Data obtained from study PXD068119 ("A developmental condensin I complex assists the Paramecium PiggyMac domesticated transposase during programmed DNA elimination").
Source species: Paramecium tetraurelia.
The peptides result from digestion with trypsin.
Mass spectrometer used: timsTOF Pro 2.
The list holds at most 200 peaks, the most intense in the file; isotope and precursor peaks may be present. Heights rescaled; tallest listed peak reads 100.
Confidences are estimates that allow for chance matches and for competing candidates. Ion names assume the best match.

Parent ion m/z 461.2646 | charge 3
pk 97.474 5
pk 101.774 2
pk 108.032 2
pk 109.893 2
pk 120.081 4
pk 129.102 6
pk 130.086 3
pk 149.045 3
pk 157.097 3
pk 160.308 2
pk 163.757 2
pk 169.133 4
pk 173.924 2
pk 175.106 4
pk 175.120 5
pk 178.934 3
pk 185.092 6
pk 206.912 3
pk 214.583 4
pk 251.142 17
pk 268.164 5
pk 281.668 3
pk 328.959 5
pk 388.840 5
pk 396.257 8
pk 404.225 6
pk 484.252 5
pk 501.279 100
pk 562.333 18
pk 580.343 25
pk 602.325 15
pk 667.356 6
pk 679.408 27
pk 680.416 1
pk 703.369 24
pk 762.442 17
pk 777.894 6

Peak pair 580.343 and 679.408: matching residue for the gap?
The separation is 99.065, consistent with valine (V) at residue mass 99.068.

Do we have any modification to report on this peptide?
No, nothing to report.

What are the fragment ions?
ion	m/z
internal PS-CO	157.097
y1	175.120
internal PS	185.092
y4(2+)	251.142
internal PVA	268.164
b6-H2O(2+)	281.668
b4	396.257
y3	404.225
y4-NH3	484.252
y4	501.279
b6-H2O	562.333
b6	580.343
y5	602.325
b7	679.408
b7+i	680.416
y6	703.369
b8-H2O	762.442

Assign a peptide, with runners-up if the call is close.
KPVAPSVTTPTQR
Estimated confidence: firm, 99%

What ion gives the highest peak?
The peak at m/z 501.279 is the ion y4, which here means the last 4 residues (PTQR), charge 1+.

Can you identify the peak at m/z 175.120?
The peak at m/z 175.120 belongs to y1, i.e. the last residue (R), charge 1+.

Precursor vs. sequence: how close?
By calculation the m/z is 461.2648, which means an error of -0.4 ppm.

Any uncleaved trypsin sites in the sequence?
None were missed.